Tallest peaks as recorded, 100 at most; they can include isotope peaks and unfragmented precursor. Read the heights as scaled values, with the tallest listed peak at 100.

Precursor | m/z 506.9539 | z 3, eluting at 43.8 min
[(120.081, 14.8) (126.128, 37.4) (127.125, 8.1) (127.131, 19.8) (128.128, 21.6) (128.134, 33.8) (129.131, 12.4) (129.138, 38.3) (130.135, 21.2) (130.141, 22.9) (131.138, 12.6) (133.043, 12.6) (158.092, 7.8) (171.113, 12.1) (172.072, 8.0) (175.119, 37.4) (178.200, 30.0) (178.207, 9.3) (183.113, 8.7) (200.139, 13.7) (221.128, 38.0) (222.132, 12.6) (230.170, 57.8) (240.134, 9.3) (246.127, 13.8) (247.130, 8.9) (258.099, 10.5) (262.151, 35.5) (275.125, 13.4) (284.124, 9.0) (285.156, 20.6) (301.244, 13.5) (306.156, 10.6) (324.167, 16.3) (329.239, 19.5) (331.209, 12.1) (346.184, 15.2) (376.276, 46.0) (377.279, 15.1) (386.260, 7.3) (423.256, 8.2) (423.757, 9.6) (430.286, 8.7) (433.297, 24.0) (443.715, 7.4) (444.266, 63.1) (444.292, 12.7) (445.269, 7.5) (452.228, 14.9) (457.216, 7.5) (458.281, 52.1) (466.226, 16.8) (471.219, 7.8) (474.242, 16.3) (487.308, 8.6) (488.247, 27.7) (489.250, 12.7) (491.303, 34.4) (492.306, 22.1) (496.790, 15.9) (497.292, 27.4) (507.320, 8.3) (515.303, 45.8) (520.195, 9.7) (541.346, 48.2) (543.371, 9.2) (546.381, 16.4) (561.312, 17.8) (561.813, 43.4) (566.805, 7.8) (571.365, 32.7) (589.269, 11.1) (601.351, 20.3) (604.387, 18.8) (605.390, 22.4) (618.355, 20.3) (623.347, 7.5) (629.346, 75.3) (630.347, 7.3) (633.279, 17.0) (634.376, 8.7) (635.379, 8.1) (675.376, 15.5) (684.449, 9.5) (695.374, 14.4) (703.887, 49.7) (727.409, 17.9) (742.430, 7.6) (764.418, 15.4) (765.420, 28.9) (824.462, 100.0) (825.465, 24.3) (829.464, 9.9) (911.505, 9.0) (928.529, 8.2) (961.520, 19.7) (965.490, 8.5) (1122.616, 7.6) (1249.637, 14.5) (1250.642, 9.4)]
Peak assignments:
  175.119 y1
  262.151 y2
  488.247 y4
  423.256 y5(2+)
  496.790 y6(2+)
  561.312 y7(2+)
  171.113 b2
  285.156 b3
  158.092 y1-NH3
  471.219 y4-NH3
  120.081 immonium F
  230.170 whole tag
  126.128 tag reporter
  127.125 tag reporter
  127.131 tag reporter
  128.128 tag reporter
  128.134 tag reporter
  129.131 tag reporter
  129.138 tag reporter
  130.135 tag reporter
  130.141 tag reporter
  131.138 tag reporter
  489.250 y4 isotope
Proposed sequence: LGNIEFK(tmt)PESR
Probability: 98%
Backbone bonds with an ion: 8 of 10
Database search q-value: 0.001
Protein match: Unconventional myosin-Ib (Myo1b, P46735)
Residues the ladder does not order: L1-G2, P8-E9

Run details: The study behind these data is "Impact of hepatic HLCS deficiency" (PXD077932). The sample under study is from Mus musculus. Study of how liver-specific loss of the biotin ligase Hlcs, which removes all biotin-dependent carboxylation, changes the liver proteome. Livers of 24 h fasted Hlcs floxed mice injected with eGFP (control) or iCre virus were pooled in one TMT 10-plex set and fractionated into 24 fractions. The protein sample was treated with trypsin for digestion. Instrument used: Orbitrap Fusion Lumos. Fragmentation used: HCD.